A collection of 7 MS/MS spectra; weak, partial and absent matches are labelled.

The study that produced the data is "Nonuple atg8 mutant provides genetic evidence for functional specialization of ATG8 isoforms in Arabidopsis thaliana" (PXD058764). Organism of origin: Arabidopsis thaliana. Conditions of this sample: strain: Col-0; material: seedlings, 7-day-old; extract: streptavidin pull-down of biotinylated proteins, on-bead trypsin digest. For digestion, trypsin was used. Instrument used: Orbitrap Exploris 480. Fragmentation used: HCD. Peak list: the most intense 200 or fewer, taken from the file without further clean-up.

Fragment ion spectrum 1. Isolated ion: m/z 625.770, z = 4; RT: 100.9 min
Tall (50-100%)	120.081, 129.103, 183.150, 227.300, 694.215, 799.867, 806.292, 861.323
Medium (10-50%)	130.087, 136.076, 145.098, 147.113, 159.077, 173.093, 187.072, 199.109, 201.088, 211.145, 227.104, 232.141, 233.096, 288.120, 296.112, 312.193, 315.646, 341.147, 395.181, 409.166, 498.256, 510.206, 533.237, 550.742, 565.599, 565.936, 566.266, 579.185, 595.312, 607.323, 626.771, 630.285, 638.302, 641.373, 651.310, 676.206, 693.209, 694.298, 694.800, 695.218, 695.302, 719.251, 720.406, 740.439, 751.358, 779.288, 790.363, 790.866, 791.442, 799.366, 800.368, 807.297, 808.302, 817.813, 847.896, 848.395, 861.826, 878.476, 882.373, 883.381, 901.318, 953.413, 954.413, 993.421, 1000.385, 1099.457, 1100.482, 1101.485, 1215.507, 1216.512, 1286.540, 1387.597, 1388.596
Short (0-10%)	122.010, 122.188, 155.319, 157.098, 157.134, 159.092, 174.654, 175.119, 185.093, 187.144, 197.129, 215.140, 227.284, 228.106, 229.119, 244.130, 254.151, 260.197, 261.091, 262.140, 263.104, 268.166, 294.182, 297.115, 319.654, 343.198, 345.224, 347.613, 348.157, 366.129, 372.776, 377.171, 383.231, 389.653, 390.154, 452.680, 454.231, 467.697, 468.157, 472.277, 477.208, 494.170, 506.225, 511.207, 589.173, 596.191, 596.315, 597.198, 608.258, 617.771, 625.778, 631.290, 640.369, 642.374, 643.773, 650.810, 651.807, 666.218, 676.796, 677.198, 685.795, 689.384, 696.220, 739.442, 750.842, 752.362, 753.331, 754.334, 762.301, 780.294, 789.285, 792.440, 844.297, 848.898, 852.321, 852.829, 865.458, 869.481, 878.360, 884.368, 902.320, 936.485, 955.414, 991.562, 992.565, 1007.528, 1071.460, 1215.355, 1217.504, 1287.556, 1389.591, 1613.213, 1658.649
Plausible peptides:
1) DAIPENLPPLTADFAEDKDVC(mmts)K, carrying an iron(III) ion in place of three protons (+52.911 Da) at an undetermined site | very likely
Protein: Albumin (ALB, P02769)
Residues: 319-340
Taxon: Bos taurus
Assignments:
- y1-18, 129.103
- imm(F), 120.081
- b7, 806.292
- y14(2+) M+1, 799.867
- y14(2+), 799.366
- y1, 147.113
- b7 M+1, 807.297
- b6, 693.209
- y8, 953.413
- y2, 296.112
- y12(2+) M+1, 694.800
- y14(2+) M+2, 800.368
- y1-17, 130.087
- y12, 1387.597
- y12(2+), 694.298
- y15(2+) M+1, 848.395
- y10, 1215.507
- b2, 187.072
- y9, 1100.482
- y11, 1286.540
- y5, 638.302
- y7, 882.373
- y12 M+1, 1388.596
- y15(3+) M+1, 565.936
- b9, 1000.385
- y15(2+), 847.896
- PPLTAD internal, 595.312
- y9(2+), 550.742
- y4, 510.206
- y12(2+) M+2, 695.302
- y9 M+1, 1101.485
- y15(3+), 565.599
- b7 M+2, 808.302
- y14-18(2+), 790.363
- TAD internal, 288.120
- y14-18(2+) M+1, 790.866
- y7 M+1, 883.381
- PLT internal, 312.193
- y15(3+) M+2, 566.266
- y8 M+1, 954.413
- a2, 159.077
- PLTAD internal, 498.256
- y3, 395.181
- y10 M+1, 1216.512
- y12 M+2, 1389.591
- y6, 753.331
- y11(2+), 643.773
- y13(2+), 750.842
- y6(2+), 377.171
- PPLTAD internal M+1, 596.315
- y2 M+1, 297.115
- PLT-18 internal, 294.182
- y8(2+), 477.208
- FAE internal, 348.157
- y15(2+) M+2, 848.898
- y8 M+2, 955.414
- y6 M+1, 754.334
- PLTA internal, 383.231
- y12-17(2+), 685.795
- y4 M+1, 511.207
- y5(2+), 319.654
- y10(2+), 608.258
- KDV internal, 343.198

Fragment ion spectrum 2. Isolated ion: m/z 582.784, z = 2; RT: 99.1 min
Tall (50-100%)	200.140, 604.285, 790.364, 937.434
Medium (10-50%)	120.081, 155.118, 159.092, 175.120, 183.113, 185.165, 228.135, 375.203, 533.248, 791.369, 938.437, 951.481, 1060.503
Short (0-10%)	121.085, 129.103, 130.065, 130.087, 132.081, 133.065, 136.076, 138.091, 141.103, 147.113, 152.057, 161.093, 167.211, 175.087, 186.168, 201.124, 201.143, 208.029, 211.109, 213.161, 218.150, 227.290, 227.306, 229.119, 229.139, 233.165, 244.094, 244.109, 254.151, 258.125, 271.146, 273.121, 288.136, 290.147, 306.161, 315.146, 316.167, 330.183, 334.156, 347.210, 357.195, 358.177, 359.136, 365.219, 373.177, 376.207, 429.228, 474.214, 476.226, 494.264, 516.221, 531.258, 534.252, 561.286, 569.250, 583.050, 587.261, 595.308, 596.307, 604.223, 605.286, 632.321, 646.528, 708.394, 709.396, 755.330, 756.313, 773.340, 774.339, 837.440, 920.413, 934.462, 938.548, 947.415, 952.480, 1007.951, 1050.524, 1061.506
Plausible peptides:
1) NLFWAGWDR | near certain
Monoisotopic mass: 1163.5512 Da
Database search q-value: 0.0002
Assignments:
- a2, 200.140
- y6, 790.364
- y7, 937.434
- y5, 604.285
- imm(F), 120.081
- b2, 228.135
- y7 M+1, 938.437
- b3, 375.203
- y4, 533.248
- y1, 175.120
- y6 M+1, 791.369
- imm(W), 159.092
- y5 M+1, 605.286
- FW internal, 334.156
- FW-28 internal, 306.161
- a2 M+1, 201.143
- y6-17, 773.340
- y4 M+1, 534.252
- y5-17, 587.261
- y2-17, 273.121
- y4-17, 516.221
- y3, 476.226
- b3-17, 358.177
- b3-18, 357.195
- y8, 1050.524
- b3 M+1, 376.207
- y2, 290.147
- b2 M+1, 229.139
- y4-18(2+), 258.125
- b2-17, 211.109
- WAG internal, 315.146
- y7-17, 920.413
- y6-17 M+1, 774.339
- GW internal, 244.109
- b4, 561.286
- b5, 632.321
- GWD internal, 359.136
- imm(F) M+1, 121.085
- a3, 347.210

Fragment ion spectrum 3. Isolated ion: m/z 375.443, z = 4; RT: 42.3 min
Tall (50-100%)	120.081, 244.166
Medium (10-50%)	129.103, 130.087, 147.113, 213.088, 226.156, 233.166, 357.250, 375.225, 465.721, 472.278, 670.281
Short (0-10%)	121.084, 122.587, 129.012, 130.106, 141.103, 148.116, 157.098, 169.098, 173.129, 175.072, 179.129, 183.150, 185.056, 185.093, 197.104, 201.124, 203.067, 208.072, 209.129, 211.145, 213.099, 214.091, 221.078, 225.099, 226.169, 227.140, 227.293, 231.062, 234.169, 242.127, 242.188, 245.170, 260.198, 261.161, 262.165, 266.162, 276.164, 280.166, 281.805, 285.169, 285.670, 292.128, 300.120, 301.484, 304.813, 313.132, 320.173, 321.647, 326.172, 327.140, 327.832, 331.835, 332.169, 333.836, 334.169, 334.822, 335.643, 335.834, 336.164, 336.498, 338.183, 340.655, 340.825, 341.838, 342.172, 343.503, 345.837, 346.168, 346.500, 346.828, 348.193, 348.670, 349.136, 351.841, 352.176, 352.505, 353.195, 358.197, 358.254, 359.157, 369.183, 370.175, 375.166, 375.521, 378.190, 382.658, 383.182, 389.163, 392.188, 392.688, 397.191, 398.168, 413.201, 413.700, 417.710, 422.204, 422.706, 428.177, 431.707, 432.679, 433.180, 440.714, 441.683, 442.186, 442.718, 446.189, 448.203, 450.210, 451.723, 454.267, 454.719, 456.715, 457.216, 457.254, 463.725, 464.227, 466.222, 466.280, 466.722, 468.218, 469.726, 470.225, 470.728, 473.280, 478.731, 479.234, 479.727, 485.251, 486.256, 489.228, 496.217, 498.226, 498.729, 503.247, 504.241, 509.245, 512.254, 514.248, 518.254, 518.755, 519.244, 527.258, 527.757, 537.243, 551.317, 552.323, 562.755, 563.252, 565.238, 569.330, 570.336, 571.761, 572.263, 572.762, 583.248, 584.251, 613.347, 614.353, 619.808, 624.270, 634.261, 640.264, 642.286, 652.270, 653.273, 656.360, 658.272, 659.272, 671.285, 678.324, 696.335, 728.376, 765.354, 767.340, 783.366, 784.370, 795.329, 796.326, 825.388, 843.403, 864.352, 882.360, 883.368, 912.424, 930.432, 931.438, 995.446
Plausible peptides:
1) FLSHKDDSPDLPK | near certain
Monoisotopic mass: 1497.7464 Da
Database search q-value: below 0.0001
Protein: Albumin (ALB, P02769)
Residues: 126-138
Taxon: Bos taurus
Assignments:
- imm(F), 120.081
- y2, 244.166
- a2, 233.166
- y1, 147.113
- y1-18, 129.103
- y1-17, 130.087
- PD internal, 213.088
- y4, 472.278
- y3, 357.250
- y2-18, 226.156
- b8(2+), 465.721
- SH internal, 225.099
- b2, 261.161
- y5(2+), 285.169
- b8(2+) M+1, 466.222
- y2 M+1, 245.170
- b10(2+), 571.761
- b8-18(2+), 456.715
- imm(F) M+1, 121.084
- a2 M+1, 234.169
- y4-18, 454.267
- y5, 569.330
- LS internal, 201.124
- b10(2+) M+1, 572.263
- SHK internal, 353.195
- b5, 613.347
- y5-18, 551.317
- DS-18 internal, 185.056
- HK internal, 266.162
- SHKD internal, 468.218
- b8, 930.432
- DSP internal, 300.120
- b6, 728.376
- y2(2+), 122.587
- KDDS internal, 446.189
- b4, 485.251
- SP internal, 185.093
- b8-18(2+) M+1, 457.216
- b7(2+), 422.204
- b7, 843.403
- b7-18(2+), 413.201
- y5-18(2+), 276.164
- PDL internal, 326.172
- b8-18, 912.424
- LP-28 internal, 183.150
- LP internal, 211.145
- SP-28 internal, 157.098
- b8 M+1, 931.438
- y4 M+1, 473.280
- SH-28 internal, 197.104
- y3 M+1, 358.254
- LSH internal, 338.183
- b10-18(2+), 562.755
- y2-17, 227.140
- y5(2+) M+1, 285.670
- LS-28 internal, 173.129
- y1 M+1, 148.116
- y1-18 M+1, 130.106
- DS internal, 203.067
- b9(2+), 514.248
- b7(3+), 281.805
- b7(2+) M+1, 422.706
- y6, 656.360
- b3, 348.193
- b10-18(2+) M+1, 563.252
- b10(2+) M+2, 572.762
- y5 M+1, 570.336
- a4, 457.254
- HKDD internal, 496.217
- b2 M+1, 262.165
- b8(2+) M+2, 466.722
- b7-18, 825.388
- y6-17(2+), 320.173
- KDD internal, 359.157
- DD internal, 231.062
- PD internal M+1, 214.091
- LSHK internal, 466.280
- y5-18 M+1, 552.323
- b5 M+1, 614.353
- y3(2+), 179.129
- y11(2+), 619.808
- DS-28 internal, 175.072
- b7-18(2+) M+1, 413.700

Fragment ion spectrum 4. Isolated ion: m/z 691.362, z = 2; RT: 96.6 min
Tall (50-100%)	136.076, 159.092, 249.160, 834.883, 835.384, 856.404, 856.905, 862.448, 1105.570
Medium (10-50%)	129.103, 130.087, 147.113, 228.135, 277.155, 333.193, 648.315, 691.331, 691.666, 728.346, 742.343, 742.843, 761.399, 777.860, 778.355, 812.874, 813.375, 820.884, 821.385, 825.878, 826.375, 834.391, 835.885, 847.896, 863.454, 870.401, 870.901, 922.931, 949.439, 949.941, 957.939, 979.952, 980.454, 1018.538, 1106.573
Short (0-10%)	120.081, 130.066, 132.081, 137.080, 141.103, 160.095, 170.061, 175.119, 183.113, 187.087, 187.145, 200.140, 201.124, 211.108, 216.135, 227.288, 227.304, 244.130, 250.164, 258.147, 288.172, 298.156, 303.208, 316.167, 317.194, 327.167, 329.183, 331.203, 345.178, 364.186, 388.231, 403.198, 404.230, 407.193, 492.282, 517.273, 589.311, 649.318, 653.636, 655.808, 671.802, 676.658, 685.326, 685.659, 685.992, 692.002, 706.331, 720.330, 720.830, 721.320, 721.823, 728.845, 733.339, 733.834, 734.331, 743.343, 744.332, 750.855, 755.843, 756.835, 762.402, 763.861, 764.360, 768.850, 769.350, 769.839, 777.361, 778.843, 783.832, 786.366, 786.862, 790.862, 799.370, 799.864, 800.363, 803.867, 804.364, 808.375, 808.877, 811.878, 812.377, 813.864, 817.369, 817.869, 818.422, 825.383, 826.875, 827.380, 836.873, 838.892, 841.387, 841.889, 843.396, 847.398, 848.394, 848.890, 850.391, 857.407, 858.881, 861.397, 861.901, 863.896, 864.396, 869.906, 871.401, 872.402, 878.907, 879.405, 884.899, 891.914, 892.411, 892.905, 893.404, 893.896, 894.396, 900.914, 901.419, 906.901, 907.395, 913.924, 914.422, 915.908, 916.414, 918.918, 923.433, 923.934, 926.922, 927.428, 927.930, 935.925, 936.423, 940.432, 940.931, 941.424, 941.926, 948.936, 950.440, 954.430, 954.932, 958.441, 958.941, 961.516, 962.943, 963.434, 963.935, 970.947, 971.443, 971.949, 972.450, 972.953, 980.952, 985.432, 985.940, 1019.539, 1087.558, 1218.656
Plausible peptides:
1) YLSGVTIMEAAAR | near certain
Monoisotopic mass: 1380.7071 Da
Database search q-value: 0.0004
Assignments:
- y11, 1105.570
- imm(Y), 136.076
- y8, 862.448
- a2, 249.160
- y11 M+1, 1106.573
- y6, 648.315
- y10, 1018.538
- y7, 761.399
- b2, 277.155
- y8 M+1, 863.454
- y9, 961.516
- y5, 517.273
- y1, 175.119
- y4, 388.231
- y10 M+1, 1019.539
- SGV internal, 244.130
- y6 M+1, 649.318
- b3, 364.186
- y12, 1218.656
- y11-18, 1087.558
- b4-18, 403.198
- SGVT internal, 345.178
- a2 M+1, 250.164
- y7 M+1, 762.402
- LSG internal, 258.147
- imm(Y) M+1, 137.080
- y3, 317.194

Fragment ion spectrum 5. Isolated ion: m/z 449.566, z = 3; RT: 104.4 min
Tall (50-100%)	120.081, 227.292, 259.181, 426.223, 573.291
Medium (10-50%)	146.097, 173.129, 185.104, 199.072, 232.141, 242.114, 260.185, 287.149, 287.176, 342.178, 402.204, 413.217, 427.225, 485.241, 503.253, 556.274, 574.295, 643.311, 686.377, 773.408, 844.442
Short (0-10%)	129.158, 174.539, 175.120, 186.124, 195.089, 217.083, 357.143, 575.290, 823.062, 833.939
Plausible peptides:
1) (+26)-FIDTASIFGHGR | very likely
Monoisotopic mass: 1345.6779 Da
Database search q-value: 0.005
Assignments:
- y5, 573.291
- a2, 259.181
- imm(F), 120.081
- y4, 426.223
- y5 M+1, 574.295
- b3, 402.204
- b2, 287.176
- y7, 773.408
- y6, 686.377
- a1, 146.097
- b5-18, 556.274
- y5(2+), 287.149
- b6-18, 643.311
- b4, 503.253
- y4 M+1, 427.225
- b4-18, 485.241
- DT-18 internal, 199.072
- a2 M+1, 260.185
- y2, 232.141
- y3(2+), 185.104
- y8, 844.442
- GH internal, 195.089
- y1, 175.120
- DT internal, 217.083

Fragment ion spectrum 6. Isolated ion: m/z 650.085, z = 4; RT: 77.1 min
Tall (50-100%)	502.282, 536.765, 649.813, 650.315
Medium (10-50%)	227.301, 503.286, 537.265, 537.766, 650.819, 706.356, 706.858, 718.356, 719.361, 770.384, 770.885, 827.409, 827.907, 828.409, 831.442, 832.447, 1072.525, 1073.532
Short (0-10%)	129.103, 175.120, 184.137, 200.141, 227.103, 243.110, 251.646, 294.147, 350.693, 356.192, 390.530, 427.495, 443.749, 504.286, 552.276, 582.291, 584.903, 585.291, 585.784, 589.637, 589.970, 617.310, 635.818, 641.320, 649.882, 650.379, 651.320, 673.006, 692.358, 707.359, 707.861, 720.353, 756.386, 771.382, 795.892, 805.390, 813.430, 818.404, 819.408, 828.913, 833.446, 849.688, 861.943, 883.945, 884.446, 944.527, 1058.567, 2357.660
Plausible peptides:
1) ERQAK(me2)GMQDPEIQNILTDPVMR | long shot
2) ER(me2)QAKGMQDPEIQNILTDPVMR | long shot
Assignments for the first candidate:
- y4, 502.282
- b9(2+), 536.765
- b14(2+) M+1, 827.907
- b14(2+), 827.409
- y7, 831.442
- y6, 718.356
- b12(2+), 706.356
- b13(2+), 770.384
- b9(2+) M+1, 537.265
- b12(2+) M+1, 706.858
- b9, 1072.525
- b13(2+) M+1, 770.885
- y7 M+1, 832.447
- y4 M+1, 503.286
- b14(2+) M+2, 828.409
- y6 M+1, 719.361
- b9 M+1, 1073.532
- b9(2+) M+2, 537.766
- b12(2+) M+2, 707.359
- y1, 175.120
- PEIQN internal, 582.291
- b15(2+) M+1, 884.446
- y8, 944.527
- y5, 617.310
- b12(2+) M+3, 707.861
- y9, 1058.567
- QN internal, 243.110
- b14-18(2+), 818.404
- b14(2+) M+3, 828.913
- b15(3+), 589.637
- b15(3+) M+1, 589.970
- b13(2+) M+2, 771.382
- y7 M+2, 833.446
- y7-18, 813.430
- y4(2+), 251.646
- IQN internal, 356.192
- b10(2+), 585.291
- y4 M+2, 504.286
- PE internal, 227.103
- b15(2+), 883.945
- b10(3+), 390.530

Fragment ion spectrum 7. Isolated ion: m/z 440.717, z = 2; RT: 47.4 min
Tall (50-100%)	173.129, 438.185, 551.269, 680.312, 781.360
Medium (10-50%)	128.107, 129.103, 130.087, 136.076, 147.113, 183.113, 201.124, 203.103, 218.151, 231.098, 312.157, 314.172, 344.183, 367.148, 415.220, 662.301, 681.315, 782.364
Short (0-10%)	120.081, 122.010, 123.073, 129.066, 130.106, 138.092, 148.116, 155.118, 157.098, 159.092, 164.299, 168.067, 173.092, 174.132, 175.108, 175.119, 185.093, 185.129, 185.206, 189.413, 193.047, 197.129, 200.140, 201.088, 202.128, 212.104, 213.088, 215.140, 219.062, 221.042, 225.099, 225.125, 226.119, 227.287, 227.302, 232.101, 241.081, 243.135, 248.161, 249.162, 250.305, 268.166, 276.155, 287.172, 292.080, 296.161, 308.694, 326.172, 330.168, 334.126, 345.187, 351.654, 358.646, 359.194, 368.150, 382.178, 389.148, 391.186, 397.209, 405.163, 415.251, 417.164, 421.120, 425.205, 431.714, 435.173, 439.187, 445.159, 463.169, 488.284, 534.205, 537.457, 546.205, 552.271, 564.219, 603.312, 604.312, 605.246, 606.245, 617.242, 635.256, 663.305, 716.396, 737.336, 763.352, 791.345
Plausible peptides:
1) VTELAC(mmts)AK | near certain
Monoisotopic mass: 879.4194 Da
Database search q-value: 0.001
Assignments:
- y7, 781.360
- y6, 680.312
- a2, 173.129
- y5, 551.269
- y4, 438.185
- y3, 367.148
- b2, 201.124
- y7 M+1, 782.364
- y2, 218.151
- y1, 147.113
- y1-18, 129.103
- b2-18, 183.113
- TE internal, 231.098
- y6 M+1, 681.315
- y1-17, 130.087
- TE-28 internal, 203.103
- y6-18, 662.301
- TEL internal, 344.183
- ELA internal, 314.172
- TELA internal, 415.220
- b3-18, 312.157
- y5 M+1, 552.271
- EL internal, 243.135
- LAC(mmts) internal, 334.126
- ELA-18 internal, 296.161
- y4 M+1, 439.187
- y7-18, 763.352
- TE-18 internal, 213.088
- LA internal, 185.129
- y2-18, 200.140
- ELAC(mmts) internal, 463.169
- EL-28 internal, 215.140
- y3 M+1, 368.150
- a2 M+1, 174.132
- AC(mmts) internal, 221.042
- b3, 330.168
- y6-18 M+1, 663.305
- TEL-18 internal, 326.172
- y7-18(2+), 382.178
- LAC(mmts)A internal, 405.163
- precursor-18(2+), 431.714
- EL-18 internal, 225.125
- y1 M+1, 148.116
- y7(2+), 391.186
- TEL internal M+1, 345.187
- TE internal M+1, 232.101
- y1-18 M+1, 130.106
- b2 M+1, 202.128
- AC(mmts)-28 internal, 193.047
- AC(mmts)A internal, 292.080